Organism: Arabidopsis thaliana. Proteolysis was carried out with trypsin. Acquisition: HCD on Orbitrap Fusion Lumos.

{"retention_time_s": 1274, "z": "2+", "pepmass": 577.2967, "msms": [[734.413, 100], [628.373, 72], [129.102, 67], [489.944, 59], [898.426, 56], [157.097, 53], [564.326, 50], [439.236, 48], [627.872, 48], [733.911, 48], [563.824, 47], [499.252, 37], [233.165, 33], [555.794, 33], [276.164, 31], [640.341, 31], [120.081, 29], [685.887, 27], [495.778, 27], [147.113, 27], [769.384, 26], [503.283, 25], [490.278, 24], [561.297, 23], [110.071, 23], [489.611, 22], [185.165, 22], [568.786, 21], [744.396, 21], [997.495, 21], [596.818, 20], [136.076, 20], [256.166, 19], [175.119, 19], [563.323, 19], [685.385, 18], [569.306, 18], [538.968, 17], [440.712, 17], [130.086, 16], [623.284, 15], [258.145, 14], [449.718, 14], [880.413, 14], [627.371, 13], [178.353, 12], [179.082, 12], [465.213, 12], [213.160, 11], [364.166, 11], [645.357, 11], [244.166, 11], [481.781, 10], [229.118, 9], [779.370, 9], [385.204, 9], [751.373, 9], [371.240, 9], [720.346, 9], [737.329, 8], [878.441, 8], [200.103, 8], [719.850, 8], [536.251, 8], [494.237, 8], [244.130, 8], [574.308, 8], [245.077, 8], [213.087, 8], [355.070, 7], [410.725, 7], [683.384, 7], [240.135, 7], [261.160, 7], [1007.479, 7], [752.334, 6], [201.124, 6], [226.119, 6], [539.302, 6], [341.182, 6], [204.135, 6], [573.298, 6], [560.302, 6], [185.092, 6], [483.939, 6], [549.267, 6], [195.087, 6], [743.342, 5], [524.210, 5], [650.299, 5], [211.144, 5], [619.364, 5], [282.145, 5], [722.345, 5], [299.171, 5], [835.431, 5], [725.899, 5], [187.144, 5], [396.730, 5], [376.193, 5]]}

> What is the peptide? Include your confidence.
(+43.01)-LVEEHGAVEK (confidence 85%)

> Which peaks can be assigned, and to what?
110.07	imm H
129.10	a1
130.09	y1-NH3
147.11	y1
157.10	b1
256.17	b2
258.15	y2-H2O
376.19	y7-H2O(2+)
440.71	y8-H2O(2+)
449.72	y8(2+)
499.25	y9(2+)
503.28	y5
568.79	parent-NH3(2+)
640.34	y6
751.37	y7-H2O
769.38	y7
779.37	b7
878.44	b8
880.41	y8-H2O
898.43	y8
997.50	y9
1007.48	b9

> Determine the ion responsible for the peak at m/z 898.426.
m/z 898.426 is due to y8, that is, the last 8 residues (EEHGAVEK), charge 1+.

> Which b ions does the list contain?
b1, b2, b7, b8 and b9.